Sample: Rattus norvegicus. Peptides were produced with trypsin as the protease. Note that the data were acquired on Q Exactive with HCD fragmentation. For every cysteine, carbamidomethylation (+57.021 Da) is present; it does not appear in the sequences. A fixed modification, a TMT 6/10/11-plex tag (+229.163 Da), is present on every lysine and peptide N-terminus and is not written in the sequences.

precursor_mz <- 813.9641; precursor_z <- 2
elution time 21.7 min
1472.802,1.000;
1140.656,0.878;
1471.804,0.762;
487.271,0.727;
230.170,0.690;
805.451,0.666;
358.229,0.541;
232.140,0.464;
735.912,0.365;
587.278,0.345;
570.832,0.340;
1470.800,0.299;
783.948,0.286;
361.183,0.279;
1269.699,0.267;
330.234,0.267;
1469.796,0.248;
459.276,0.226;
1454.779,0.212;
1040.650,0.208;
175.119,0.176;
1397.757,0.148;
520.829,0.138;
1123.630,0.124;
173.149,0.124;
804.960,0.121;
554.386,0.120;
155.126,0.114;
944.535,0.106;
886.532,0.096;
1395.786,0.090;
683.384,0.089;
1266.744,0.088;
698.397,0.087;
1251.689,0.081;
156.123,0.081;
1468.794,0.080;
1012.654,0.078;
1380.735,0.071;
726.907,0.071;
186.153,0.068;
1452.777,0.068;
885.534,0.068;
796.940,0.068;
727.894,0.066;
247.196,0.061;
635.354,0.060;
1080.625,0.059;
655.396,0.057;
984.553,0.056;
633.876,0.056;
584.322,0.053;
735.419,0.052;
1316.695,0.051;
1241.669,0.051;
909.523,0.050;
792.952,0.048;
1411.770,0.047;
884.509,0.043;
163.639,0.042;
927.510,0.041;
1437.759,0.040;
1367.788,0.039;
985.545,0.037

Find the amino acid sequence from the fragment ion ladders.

Neutral precursor mass: 1625.914 Da, from m/z 813.9641 at charge 2+.

y series (read from the C-terminus; start 19.018, water plus a proton):
y1 175.119: +156.101 = R
y2 232.140: +57.021 = G
y3 361.183: +129.043 = E
y5 587.278: +226.095 = a gap that could be E + P
y6 944.535: +357.257 = K(+229.16)
y8 1140.656: +196.121 = a gap that could be P + V
y9 1269.699: +129.043 = E
From the end of the y ladder to the whole peptide (MH+): 357.22 = Q with the terminal +229.16

b series, N-terminal residue first, counted from a proton (1.007):
b1 358.229: +357.222 = Q with the terminal +229.16
b2 487.271: +129.042 = E
b3 584.322: +97.051 = P
b5 1040.650: +456.328 = a gap that could be K(+229.16) + V
b7 1266.744: +226.094 = a gap that could be E + P
b8 1395.786: +129.042 = E
Mass difference, last b ion to MH+ minus H2O: 213.12 = a gap that could be G + R, or N + V

b 584.322 plus y 944.535 differs from the neutral mass plus two protons by 99.07 = V

That gives QEPVK[226.094]EGR; these steps do not settle the rest.

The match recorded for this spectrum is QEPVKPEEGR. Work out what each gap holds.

Gap 226.094 -> PE (226.095)
Calculated mass 1625.914 Da; observed 1625.914 Da.

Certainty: very high
Assignments: 175.119: y1+, 232.140: y2+, 361.183: y3+, 587.278: y5+, 944.535: y6+, 1140.656: y8+, 570.832: y8++, 1269.699: y9+, 635.354: y9++, 358.229: b1+, 487.271: b2+, 584.322: b3+, 1040.650: b5+, 520.829: b5++, 1266.744: b7+, 633.876: b7++, 1395.786: b8+, 698.397: b8++, 726.907: b9++, 927.510: y6-NH3+, 1123.630: y8-NH3+, 1251.689: y9-H2O+, 330.234: a1+, 459.276: a2+, 1012.654: a5+, 1367.788: a8+, 804.960: precursor-H2O++, 805.451: precursor-NH3++, 554.386: int(PVK), 909.523: int(PVKPEE), 230.170: intact tag